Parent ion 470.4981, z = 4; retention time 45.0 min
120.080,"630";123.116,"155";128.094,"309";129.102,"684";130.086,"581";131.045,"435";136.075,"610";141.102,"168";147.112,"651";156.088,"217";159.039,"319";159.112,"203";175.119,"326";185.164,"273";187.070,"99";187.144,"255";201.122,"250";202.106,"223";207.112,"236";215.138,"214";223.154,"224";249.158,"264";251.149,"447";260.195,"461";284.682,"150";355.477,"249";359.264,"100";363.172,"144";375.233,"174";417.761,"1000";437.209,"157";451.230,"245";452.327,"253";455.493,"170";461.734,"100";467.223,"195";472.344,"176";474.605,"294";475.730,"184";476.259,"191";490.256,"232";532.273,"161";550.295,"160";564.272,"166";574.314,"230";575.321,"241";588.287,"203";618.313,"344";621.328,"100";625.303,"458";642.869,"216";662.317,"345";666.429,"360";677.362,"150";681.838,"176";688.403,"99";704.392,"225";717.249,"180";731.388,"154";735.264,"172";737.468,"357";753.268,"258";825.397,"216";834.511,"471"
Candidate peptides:
* [+43.0058]-DGELHIAEHPAGHLVLK (near certain)
PTMs: carbamylation on the N-terminus
Calculated monoisotopic mass: 1877.9748 Da
Intensity explained: 39%
Neutral mass: 1877.963 Da
Ion assignments: 417.76 = y8^2+ | 129.10 = y1-H2O | 147.11 = y1 | 130.09 = y1-NH3 | 834.51 = y8 | 260.20 = y2 | 131.05 = a1 | 666.43 = y6 | 737.47 = y7 | 159.04 = b1 | 474.61 = y13^3+ | 451.23 = internal HIAE | 574.31 = y16^3+ | 642.87 = y12^2+ | 476.26 = internal PAGHL | 472.34 = y4 | 437.21 = internal GELH | 359.26 = y3

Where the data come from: The sample is from Homo sapiens. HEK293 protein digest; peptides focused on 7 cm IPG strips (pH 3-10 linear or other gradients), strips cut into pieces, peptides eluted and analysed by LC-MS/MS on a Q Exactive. Experimental condition: run type: fraction series; strain: HEK293; material: cells; dose: 1 mg peptide; fraction: 03. The protein sample was treated with trypsin for digestion. Precursors were fragmented using HCD.